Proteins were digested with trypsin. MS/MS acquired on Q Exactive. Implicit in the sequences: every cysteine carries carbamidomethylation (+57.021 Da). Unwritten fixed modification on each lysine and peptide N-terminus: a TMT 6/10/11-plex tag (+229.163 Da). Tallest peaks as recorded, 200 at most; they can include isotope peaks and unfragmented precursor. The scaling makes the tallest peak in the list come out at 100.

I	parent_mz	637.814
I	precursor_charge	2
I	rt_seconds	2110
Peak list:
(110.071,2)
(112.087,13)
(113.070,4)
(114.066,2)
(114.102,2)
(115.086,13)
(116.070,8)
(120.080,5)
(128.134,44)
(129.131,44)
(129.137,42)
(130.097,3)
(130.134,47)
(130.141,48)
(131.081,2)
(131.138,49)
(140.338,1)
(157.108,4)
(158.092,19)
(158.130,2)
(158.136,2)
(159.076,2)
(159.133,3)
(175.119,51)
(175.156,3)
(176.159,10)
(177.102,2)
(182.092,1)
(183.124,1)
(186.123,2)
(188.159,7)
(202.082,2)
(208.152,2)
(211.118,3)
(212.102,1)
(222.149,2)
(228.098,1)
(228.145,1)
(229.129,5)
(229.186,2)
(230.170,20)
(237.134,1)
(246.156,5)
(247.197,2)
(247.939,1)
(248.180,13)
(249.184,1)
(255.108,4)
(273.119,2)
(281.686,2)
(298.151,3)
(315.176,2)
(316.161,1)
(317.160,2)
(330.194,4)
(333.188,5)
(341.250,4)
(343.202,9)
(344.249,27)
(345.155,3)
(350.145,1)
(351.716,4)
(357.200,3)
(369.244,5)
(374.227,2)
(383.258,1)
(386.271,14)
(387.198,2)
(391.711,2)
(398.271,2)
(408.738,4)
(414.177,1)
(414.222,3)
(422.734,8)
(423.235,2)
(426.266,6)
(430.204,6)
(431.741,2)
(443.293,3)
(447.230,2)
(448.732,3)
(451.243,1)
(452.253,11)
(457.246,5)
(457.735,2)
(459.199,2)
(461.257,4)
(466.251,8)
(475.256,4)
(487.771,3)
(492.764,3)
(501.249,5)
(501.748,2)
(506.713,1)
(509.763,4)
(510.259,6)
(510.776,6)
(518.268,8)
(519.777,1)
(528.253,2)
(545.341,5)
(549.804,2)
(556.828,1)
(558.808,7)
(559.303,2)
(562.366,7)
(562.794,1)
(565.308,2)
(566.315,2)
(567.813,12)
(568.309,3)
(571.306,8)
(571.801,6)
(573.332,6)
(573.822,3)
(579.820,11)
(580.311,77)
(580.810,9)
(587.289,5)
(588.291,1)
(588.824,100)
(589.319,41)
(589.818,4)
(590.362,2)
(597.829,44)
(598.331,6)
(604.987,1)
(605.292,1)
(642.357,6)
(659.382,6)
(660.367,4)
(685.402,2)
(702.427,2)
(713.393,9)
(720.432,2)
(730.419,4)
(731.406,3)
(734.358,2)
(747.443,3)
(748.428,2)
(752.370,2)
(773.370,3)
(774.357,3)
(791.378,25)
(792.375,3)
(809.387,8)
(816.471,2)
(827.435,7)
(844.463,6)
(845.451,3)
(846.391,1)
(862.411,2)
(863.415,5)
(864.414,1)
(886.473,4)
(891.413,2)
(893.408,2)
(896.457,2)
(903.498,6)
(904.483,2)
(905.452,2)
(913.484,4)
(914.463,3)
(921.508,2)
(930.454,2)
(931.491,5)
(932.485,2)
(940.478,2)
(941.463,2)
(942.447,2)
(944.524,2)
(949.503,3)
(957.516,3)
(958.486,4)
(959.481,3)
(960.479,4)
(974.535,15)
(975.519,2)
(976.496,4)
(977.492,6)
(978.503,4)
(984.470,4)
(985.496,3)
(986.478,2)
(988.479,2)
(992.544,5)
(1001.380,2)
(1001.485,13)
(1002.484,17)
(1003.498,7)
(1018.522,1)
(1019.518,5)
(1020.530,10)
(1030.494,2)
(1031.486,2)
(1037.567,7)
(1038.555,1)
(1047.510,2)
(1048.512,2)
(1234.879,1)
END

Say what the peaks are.
* 175.119 = y1 +R
* 246.156 = y2 +A
* 333.188 = y3 +S
* 447.230 = y4 +N
* 518.268 = y5 +A
* 386.271 = b1 +R
* 443.293 = b2 +G
* 590.362 = b3 +F
* 942.447 = b6 +S[+79.9663]AN
* 157.108 = y1-H2O
* 158.092 = y1-NH3
* 228.145 = y2-H2O
* 229.129 = y2-NH3
* 315.176 = y3-H2O
* 316.161 = y3-NH3
* 430.204 = y4-NH3
* 587.289 = y6-H3PO4
* 734.358 = y7-H3PO4
* 791.378 = y8-H3PO4
* 426.266 = b2-NH3
* 573.332 = b3-NH3
* 659.382 = b4-H3PO4
* 330.194 = b4-H3PO4(2+)
* 730.419 = b5-H3PO4
* 844.463 = b6-H3PO4
* 422.734 = b6-H3PO4(2+)
* 931.491 = b7-H3PO4
* 466.251 = b7-H3PO4(2+)
* 562.366 = a3
* 588.824 = precursor-H3PO4(2+)
* 255.108 = int(ANS-H2O)
* 273.119 = int(ANS)
* 112.087 = imm. R-NH3
* 120.080 = imm. F
* 230.170 = tag ion
* 128.134 = reporter ion
* 129.131 = reporter ion
* 129.137 = reporter ion
* 130.134 = reporter ion
* 130.141 = reporter ion
* 131.138 = reporter ion
* 423.235 = b6-H3PO4(2+) M+1
* 588.291 = y6-H3PO4 M+1
* 792.375 = y8-H3PO4 M+1

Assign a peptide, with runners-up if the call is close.
1) RGFS[+79.9663]ANSAR, probability 99%

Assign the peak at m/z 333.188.
The signal at m/z 333.188 is annotated y3: the last 3 residues (SAR), charge 1+.

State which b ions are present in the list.
b1, b2, b3 and b6.